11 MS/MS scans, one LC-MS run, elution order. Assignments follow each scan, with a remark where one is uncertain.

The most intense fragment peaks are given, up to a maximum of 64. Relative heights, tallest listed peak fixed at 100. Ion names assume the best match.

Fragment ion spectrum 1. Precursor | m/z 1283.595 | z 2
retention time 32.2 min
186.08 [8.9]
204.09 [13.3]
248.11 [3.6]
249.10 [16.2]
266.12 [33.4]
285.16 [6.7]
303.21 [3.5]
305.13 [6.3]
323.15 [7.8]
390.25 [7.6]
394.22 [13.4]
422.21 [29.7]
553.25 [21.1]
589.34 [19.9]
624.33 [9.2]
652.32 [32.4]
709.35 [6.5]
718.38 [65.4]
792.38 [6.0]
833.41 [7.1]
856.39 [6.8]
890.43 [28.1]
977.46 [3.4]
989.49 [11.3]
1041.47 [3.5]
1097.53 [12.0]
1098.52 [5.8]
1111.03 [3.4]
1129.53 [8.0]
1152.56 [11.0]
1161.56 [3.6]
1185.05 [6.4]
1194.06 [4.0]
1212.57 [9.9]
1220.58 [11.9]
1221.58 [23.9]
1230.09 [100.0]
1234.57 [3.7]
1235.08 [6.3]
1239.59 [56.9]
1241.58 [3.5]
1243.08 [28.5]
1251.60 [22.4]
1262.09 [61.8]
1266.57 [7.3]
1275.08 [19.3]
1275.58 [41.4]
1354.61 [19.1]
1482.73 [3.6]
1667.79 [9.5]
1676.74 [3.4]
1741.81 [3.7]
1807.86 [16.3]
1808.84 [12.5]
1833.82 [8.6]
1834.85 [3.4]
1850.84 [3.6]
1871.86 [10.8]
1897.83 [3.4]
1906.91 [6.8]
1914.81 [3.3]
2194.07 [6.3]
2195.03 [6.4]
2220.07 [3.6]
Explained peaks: nothing assigned
Call: not identified

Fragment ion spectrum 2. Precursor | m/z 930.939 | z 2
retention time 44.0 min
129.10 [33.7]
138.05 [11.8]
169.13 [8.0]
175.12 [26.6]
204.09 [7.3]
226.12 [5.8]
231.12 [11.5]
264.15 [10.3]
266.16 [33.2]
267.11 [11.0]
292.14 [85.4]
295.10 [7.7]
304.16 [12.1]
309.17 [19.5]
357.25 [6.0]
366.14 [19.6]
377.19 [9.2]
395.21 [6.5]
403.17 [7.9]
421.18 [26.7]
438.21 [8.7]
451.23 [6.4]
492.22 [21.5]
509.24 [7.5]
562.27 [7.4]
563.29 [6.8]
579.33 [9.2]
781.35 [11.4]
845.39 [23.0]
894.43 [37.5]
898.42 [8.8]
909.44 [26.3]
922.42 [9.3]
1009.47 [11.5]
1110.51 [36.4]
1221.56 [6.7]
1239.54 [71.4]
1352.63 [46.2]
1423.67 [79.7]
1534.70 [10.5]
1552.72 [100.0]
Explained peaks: 1552.72 is y13, 292.14 is b2-NH3, 1423.67 is y12, 1239.54 is y10, 1352.63 is y11, 894.43 is y7, 1110.51 is y9, 421.18 is b3-NH3, 175.12 is y1, 845.39 is y14²⁺, 492.22 is b4-NH3, 309.17 is b2, 304.16 is y2, 1009.47 is y8, 781.35 is y6, 267.11 is int. HE, 1534.70 is y13-H2O, 922.42 is prec-NH3²⁺, 438.21 is b3, 509.24 is b4, 1221.56 is y10-H2O, 451.23 is int. HEAI
Call: K(carb)HEAIETDINAYEER
How sure: 90%
Mods: carbamylation on K1 | Explained intensity: 74% | Bonds covered: 11 of 14 | Stretches of unproven order: N10-E13

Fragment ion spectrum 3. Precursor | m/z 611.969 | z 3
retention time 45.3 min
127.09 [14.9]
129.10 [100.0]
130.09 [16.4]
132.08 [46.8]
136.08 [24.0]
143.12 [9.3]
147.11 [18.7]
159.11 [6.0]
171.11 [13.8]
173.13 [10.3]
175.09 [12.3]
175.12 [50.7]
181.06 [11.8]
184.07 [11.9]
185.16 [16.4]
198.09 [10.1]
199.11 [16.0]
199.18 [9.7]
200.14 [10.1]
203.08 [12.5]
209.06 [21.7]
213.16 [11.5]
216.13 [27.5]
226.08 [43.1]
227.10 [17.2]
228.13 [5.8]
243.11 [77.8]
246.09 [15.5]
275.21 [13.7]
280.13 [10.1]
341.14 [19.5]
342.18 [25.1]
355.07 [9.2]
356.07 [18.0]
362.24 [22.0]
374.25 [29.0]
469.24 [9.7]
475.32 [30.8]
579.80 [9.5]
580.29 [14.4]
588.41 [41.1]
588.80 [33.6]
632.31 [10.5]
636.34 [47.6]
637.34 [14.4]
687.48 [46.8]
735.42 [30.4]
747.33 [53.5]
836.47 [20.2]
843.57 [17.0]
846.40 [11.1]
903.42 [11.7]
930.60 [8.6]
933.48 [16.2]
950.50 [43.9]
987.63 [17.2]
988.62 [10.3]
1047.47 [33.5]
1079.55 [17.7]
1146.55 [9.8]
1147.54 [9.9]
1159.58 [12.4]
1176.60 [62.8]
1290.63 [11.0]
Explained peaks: 243.11 is b2, 1176.60 is y10, 175.12 is y1, 636.34 is y5, 950.50 is y8, 226.08 is b2-NH3, 588.80 is y10²⁺, 735.42 is y6, 374.25 is y3, 342.18 is b3, 836.47 is y7, 341.14 is int. NPT(fo), 1079.55 is y9, 933.48 is y8-NH3, 580.29 is y10-NH3²⁺, 1159.58 is y10-NH3, 1290.63 is y11, 579.80 is y10-H2O²⁺
Call: NQVAMNPT(fo)NTVFDAKR
How sure: 90%
Mods: formylation on T8 | Explained intensity: 39% | Bonds covered: 11 of 15 | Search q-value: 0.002 | Stretches of unproven order: N1-Q2, A4-M5, F12-D13, A14-K15

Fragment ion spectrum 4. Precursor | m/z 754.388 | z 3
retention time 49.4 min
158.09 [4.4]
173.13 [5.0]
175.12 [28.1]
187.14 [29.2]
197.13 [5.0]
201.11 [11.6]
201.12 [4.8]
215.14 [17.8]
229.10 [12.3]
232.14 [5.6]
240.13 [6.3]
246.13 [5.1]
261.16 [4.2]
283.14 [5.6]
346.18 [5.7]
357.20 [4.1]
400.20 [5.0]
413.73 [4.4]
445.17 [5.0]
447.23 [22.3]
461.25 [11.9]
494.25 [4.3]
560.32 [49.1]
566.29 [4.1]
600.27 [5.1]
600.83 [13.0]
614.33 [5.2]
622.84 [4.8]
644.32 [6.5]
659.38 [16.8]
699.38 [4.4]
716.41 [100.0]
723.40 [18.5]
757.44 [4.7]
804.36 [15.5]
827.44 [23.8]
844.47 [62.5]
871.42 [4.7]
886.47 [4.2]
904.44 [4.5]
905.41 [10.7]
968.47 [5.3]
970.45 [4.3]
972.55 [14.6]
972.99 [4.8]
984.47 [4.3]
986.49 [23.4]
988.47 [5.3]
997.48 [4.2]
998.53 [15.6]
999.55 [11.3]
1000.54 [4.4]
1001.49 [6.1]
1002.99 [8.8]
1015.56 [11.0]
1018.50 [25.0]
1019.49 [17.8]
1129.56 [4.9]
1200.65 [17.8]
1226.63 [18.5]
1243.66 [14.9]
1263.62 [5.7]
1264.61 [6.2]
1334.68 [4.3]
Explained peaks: 716.41 is y7, 844.47 is y8, 560.32 is y5, 187.14 is a2, 175.12 is y1, 1018.50 is b10, 827.44 is y8-NH3, 986.49 is y18-H2O²⁺, 447.23 is y4, 1226.63 is y11-NH3, 215.14 is b2, 659.38 is y6, 998.53 is y9-NH3, 1243.66 is y11, 229.10 is int. PM, 201.11 is int. PM-CO, 1015.56 is y9, 346.18 is y3, 232.14 is y2, 400.20 is int. PMK(carb), 197.13 is b2-H2O, 871.42 is b9, 413.73 is y8-H2O²⁺, 158.09 is y1-NH3, 699.38 is y7-NH3
Call: ITGGNDKQGFPMK(carb)QGVLTNGR
How sure: 90%
Mods: carbamylation on K13 | Explained intensity: 65% | Bonds covered: 12 of 20 | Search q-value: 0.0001 | Stretches of unproven order: I1-T2, G3-G9, P11-M12

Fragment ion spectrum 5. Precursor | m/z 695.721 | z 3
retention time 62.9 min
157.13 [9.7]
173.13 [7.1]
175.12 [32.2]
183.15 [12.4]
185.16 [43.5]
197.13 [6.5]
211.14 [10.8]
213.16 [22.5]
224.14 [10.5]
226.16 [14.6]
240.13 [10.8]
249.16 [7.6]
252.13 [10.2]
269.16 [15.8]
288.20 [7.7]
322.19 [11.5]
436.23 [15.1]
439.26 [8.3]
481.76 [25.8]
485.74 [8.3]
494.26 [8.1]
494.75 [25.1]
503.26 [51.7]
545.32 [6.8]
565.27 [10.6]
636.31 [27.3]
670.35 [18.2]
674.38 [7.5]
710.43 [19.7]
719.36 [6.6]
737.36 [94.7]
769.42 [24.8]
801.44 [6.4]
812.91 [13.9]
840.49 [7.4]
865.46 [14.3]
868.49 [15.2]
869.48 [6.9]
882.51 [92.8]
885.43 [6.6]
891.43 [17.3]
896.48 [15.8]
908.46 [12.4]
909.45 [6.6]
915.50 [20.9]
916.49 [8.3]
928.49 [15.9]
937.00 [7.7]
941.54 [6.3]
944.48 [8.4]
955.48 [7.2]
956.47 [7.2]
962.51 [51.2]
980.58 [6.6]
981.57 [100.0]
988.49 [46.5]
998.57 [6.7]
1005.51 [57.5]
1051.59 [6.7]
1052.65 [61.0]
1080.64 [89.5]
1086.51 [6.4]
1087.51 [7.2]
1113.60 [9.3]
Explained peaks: 981.57 is b9, 737.36 is y6, 882.51 is b8, 1080.64 is b10, 1052.65 is a10, 1005.51 is y8, 503.26 is y8²⁺, 988.49 is y8-NH3, 185.16 is a2, 175.12 is y1, 636.31 is y5, 494.75 is y8-NH3²⁺, 213.16 is b2, 891.43 is y7-NH3, 928.49 is y16-NH3²⁺, 269.16 is int. PK(carb), 436.23 is y3, 908.46 is y7, 322.19 is y2, 565.27 is y4, 494.26 is y8-H2O²⁺, 937.00 is y16²⁺, 197.13 is int. VP
Call: IVVELRGDVVPK(carb)TAENFR
How sure: 90%
Mods: carbamylation on K12 | Explained intensity: 65% | Bonds covered: 11 of 17 | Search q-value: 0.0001 | Stretches of unproven order: I1-V2, V3-D8

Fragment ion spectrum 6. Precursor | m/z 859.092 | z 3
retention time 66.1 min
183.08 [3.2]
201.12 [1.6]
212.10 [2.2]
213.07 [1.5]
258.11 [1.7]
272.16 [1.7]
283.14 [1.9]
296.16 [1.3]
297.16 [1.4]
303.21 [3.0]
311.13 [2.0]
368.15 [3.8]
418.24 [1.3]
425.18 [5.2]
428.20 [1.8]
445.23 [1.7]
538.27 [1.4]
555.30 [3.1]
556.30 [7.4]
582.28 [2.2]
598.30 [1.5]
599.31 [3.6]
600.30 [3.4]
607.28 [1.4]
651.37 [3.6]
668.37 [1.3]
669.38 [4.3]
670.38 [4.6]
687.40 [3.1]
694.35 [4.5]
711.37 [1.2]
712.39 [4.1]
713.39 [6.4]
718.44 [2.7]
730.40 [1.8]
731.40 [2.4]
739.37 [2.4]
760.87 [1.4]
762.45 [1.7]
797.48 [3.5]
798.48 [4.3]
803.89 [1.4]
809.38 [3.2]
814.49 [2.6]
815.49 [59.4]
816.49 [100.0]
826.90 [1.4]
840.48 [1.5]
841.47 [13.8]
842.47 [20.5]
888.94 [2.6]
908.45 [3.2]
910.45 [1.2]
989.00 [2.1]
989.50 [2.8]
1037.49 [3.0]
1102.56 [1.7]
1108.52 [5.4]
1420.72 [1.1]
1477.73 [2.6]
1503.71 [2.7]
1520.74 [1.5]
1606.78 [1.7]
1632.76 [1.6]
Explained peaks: nothing assigned
Call: unknown

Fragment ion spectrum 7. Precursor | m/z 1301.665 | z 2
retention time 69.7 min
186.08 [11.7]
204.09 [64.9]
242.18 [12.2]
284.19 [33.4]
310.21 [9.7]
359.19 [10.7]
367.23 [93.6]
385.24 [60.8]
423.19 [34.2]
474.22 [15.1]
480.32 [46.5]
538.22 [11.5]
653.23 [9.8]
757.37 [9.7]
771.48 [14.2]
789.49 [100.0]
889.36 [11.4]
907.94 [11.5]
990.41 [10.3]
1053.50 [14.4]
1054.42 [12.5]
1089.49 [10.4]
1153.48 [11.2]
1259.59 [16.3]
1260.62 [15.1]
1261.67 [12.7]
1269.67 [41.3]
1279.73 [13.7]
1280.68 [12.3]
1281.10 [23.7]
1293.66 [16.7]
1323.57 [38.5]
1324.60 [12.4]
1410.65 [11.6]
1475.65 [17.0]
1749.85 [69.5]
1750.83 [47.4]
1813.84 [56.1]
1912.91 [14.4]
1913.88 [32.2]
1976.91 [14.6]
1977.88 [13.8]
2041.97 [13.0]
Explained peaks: 789.49 is b7, 367.23 is b4-H2O, 385.24 is b4, 1813.84 is y15, 480.32 is b5-H2O, 1269.67 is prec-CH4SO²⁺, 1323.57 is y11, 423.19 is y3, 284.19 is b3, 1259.59 is y11-CH4SO, 474.22 is y4-CH4SO, 1976.91 is y16, 1912.91 is y16-CH4SO, 771.48 is b7-H2O, 1279.73 is b11, 1054.42 is y8, 242.18 is int. LK, 538.22 is y4, 889.36 is y7-CH4SO, 1153.48 is y9, 359.19 is y3-CH4SO, 1089.49 is y9-CH4SO, 990.41 is y8-CH4SO, 653.23 is y5
Call: GILTLKYPIE(me)HGIVTNWDDM(ox)EK
How sure: 35%
Close rivals: anything else [65%]

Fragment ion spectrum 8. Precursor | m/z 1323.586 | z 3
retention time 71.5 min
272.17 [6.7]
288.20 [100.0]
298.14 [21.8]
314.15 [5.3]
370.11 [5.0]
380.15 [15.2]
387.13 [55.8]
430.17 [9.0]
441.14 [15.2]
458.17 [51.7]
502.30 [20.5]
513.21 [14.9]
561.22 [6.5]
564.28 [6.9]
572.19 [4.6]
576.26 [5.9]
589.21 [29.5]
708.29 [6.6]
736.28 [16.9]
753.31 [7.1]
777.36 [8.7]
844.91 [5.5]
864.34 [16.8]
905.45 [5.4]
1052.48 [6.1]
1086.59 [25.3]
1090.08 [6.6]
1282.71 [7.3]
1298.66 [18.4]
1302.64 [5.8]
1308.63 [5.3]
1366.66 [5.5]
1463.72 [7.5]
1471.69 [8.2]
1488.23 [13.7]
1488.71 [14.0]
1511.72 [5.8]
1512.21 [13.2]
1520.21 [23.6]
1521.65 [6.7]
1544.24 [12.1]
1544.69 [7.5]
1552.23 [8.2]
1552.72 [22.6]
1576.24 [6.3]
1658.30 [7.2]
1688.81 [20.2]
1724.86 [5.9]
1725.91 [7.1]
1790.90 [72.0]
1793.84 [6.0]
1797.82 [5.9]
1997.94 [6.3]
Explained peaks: 288.20 is y2, 387.13 is b3, 502.30 is y4, 1544.24 is y27²⁺, 777.36 is y6, 1997.94 is y16, 1052.48 is y8, 1302.64 is y11-CH4SO, 1511.72 is y12-H2O, 1366.66 is y11, 905.45 is y7
Call: C(cam)PESMFQPSFLGMESAGIHETTYNSIM(ox)KC(cam)DVDIR isolated at M+2
How sure: 70%
Close rivals: C(cam)PESMFQ(deam)PSFLGMESAGIHETTYNSIM(ox)KC(cam)DVDIR isolated at M+1 [15%]; anything else [15%]
The 1 Da shift has two readings: isotope or deamidation.

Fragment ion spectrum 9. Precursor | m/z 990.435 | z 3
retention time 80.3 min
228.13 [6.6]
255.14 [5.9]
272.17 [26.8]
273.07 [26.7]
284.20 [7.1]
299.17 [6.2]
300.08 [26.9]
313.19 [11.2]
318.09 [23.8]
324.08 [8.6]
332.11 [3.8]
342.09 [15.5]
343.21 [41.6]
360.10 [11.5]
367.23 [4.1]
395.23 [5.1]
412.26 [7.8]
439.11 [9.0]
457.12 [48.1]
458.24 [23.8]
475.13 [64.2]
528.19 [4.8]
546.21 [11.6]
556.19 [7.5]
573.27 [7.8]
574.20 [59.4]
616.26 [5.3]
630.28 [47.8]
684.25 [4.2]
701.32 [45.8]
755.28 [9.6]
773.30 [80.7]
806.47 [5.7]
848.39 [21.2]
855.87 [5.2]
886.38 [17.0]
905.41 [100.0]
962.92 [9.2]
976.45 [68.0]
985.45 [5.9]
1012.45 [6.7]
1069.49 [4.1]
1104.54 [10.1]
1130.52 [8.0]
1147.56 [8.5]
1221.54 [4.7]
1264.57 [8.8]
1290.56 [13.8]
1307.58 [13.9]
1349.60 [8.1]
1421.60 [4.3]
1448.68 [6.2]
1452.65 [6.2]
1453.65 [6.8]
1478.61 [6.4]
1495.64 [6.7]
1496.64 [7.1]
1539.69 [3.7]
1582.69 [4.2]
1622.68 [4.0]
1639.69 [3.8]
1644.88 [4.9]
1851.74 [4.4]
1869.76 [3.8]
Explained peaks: nothing assigned
Call: unassigned

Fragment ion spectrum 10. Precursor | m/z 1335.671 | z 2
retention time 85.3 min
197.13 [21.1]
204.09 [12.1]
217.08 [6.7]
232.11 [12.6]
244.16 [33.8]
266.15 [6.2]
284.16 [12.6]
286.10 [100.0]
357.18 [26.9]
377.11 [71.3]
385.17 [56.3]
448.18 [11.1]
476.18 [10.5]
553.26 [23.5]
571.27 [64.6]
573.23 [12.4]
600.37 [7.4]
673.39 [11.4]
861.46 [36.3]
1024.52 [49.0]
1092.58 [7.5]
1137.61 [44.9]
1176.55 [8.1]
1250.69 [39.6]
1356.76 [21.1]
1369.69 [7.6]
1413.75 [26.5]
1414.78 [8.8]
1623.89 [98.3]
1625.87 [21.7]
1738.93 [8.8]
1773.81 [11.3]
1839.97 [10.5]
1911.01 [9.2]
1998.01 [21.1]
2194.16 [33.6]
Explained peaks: 1623.89 is y15, 377.11 is b3, 571.27 is int. PVSATD, 385.17 is int. ATDP, 1024.52 is y10, 1137.61 is y11, 1250.69 is y12, 861.46 is y9, 244.16 is y2, 2194.16 is y21, 1413.75 is y13, 197.13 is int. VP, 1998.01 is y19, 284.16 is int. PVS, 573.23 is b5, 673.39 is y7, 448.18 is a4, 476.18 is b4, 1839.97 is y17, 1911.01 is y18, 1738.93 is y16, 217.08 is b2, 266.15 is int. PVS-H2O
Call: TDC(cam)VPVSATDPLYLLYTSGTTGLPK isolated at M+1
How sure: 99%
Mods: carbamidomethylation on C3 | Explained intensity: 72% | Bonds covered: 16 of 24 | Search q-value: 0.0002 | Stretches of unproven order: T1-D2, P11-L12, T17-S18, G19-L23, P24-K25

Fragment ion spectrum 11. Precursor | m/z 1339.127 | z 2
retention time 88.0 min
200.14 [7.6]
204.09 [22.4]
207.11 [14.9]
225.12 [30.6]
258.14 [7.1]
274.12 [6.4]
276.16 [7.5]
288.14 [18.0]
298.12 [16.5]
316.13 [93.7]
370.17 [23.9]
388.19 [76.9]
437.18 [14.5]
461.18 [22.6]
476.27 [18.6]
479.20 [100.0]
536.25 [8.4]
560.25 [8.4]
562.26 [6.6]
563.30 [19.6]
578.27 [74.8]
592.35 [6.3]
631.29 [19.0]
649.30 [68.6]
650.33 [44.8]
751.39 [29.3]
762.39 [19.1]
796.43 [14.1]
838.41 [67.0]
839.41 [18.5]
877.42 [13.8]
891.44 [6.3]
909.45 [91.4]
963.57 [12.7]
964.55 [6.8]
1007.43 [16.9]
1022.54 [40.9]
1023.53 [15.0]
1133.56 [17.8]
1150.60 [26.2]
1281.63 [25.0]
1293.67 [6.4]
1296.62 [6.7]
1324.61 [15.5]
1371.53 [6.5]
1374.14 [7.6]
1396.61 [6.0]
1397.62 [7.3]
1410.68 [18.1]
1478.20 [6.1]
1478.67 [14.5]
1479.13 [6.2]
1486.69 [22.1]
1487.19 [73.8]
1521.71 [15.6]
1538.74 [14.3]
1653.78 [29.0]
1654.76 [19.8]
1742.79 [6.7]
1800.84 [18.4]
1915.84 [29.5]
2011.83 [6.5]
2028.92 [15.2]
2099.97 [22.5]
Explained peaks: 479.20 is b3, 316.13 is b2, 909.45 is y9, 578.27 is b4, 649.30 is b5, 838.41 is y8, 650.33 is y6, 1022.54 is y10, 1915.84 is y17, 751.39 is y7, 1653.78 is y15, 1150.60 is y11, 1281.63 is y12, 461.18 is b3-H2O, 2099.97 is y19, 563.30 is y5, 762.39 is b6, 631.29 is b5-H2O, 476.27 is y4, 1800.84 is y16, 1410.68 is y13, 288.14 is a2, 1133.56 is y11-NH3, 298.12 is b2-H2O, 1521.71 is y14-NH3, 2028.92 is y18, 1538.74 is y14, 877.42 is b7, 560.25 is b4-H2O, 276.16 is y2, 1397.62 is b11 13C, 258.14 is y2-H2O, 891.44 is y9-H2O, 1396.61 is b11
Call: (ac)-LC(cam)YVALDFDQEMQIASTSSSLEK
How sure: 85%
Close rivals: anything else [15%]
Mods: acetylation on the N-terminus and carbamidomethylation on C2 | Explained intensity: 67% | Bonds covered: 19 of 22 | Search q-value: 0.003 | Stretches of unproven order: L1-C2, S20-L21, E22-K23

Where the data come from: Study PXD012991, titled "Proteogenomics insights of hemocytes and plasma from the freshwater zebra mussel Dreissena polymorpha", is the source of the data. The material is from Dreissena polymorpha. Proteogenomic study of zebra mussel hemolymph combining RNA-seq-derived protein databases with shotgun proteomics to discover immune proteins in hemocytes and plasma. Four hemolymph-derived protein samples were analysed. Peptides were generated by digestion with trypsin. The mass spectrometer was Q Exactive.